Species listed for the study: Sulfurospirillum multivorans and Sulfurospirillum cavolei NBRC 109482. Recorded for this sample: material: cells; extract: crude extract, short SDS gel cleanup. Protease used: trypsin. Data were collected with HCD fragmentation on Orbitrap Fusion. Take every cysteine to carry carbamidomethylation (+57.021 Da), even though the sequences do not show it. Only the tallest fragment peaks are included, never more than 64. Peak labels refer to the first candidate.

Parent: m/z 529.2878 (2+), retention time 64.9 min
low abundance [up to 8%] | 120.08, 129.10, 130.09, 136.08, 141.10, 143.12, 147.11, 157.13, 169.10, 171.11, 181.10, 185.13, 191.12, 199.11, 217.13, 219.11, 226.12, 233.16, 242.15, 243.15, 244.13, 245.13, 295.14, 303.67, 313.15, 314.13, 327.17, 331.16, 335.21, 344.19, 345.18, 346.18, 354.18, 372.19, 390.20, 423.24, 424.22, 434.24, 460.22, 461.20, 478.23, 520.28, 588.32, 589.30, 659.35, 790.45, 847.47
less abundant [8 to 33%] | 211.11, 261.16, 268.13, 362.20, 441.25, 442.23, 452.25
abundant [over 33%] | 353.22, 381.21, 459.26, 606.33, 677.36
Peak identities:
ion	m/z
y_1	147.11
y_2	261.16
y_3	362.20
y_4	459.26
y_5	606.33
y_5(2+)	303.67
y_6	677.36
y_7	790.45
y_8	847.47
b_2	211.11
b_3	268.13
b_4	381.21
b_5	452.25
y_1-H2O	129.10
y_1-NH3	130.09
y_2-H2O	243.15
y_2-NH3	244.13
y_3-H2O	344.19
y_3-NH3	345.18
y_4-H2O	441.25
y_4-NH3	442.23
y_5-H2O	588.32
y_5-NH3	589.30
y_6-H2O	659.35
b_5-H2O	434.24
a_4	353.22
parent-H2O(2+)	520.28
internal GL-CO	143.12
internal LA-CO	157.13
internal GL	171.11
internal PT-H2O	181.10
internal LA	185.13
internal AF-CO	191.12
internal PT	199.11
internal FP-CO	217.13
internal AF	219.11
internal GLA	242.15
internal FP	245.13
internal PTN-H2O	295.14
internal PTN	313.15
internal FPT	346.18
internal FPTN	460.22
imm. F	120.08
What it could be:
1) IN[-17.0265]GLAFPTNK (prob. 0.75)
2) something unlisted (prob. 0.25)